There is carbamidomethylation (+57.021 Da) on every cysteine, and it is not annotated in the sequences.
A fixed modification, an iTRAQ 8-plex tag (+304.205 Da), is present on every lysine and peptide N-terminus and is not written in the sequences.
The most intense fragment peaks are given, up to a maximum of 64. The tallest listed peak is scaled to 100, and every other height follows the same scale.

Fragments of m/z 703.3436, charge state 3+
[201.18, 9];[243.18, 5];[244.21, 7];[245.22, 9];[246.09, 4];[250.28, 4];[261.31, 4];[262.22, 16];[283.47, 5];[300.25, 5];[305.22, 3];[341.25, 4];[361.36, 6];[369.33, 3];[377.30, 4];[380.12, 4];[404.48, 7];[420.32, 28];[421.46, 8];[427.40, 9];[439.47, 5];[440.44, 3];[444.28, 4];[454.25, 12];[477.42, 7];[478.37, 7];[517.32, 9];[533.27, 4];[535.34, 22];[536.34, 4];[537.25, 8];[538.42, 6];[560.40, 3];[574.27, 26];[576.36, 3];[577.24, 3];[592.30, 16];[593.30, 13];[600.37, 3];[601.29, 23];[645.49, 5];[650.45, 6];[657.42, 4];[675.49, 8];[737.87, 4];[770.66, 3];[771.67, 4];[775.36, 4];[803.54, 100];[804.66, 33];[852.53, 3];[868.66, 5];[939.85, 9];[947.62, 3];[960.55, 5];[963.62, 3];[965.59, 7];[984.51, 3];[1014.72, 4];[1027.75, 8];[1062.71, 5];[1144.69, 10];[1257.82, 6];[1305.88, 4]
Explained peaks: {"y2+ +SR": 262.22, "y3+ +D": 377.30, "y4+ +T": 478.37, "y5+ +G": 535.34, "y6+ +G": 592.30, "y8+ +M(ox)L": 852.53, "y9+ +L": 965.59, "y11++ +GE": 576.36, "b1+ +D": 420.32, "b4+ +PTG": 675.49, "b5+ +Q": 803.54, "b8+ +PGG": 1014.72, "y2-H2O+": 244.21, "y2-NH3+": 245.22, "y6-H2O+": 574.27, "b3-H2O+": 600.37, "b4-H2O+": 657.42, "b2+ or y5-H2O+": 517.32, "b1+ isotope": 421.46, "y5+ isotope": 536.34, "b5+ isotope": 804.66}
Match: DPTGQPGGELM(ox)LGGTDSR
Posterior probability: 99%
Other candidates: n/a
PTMs: oxidation on M11
Chemical formula: C79[13C]7H142N25[15N]O33S
Cleavages seen: 12 of 17
From protein: Cathepsin D (Ctsd, P24268)
Position in protein: 231-248
Measured neutral mass: 2107.009 Da
Residues the ladder does not order: P2-G4, P6-G7, M11-L12, S17-R18

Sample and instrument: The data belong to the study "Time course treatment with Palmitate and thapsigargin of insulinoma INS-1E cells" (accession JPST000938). Source species: Rattus rattus. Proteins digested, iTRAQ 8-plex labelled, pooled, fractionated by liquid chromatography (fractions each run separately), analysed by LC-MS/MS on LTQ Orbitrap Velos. The proteins were cleaved with trypsin. These are CID spectra acquired on LTQ Orbitrap Velos. MS2 resolution: low (0.5 m/z tolerance).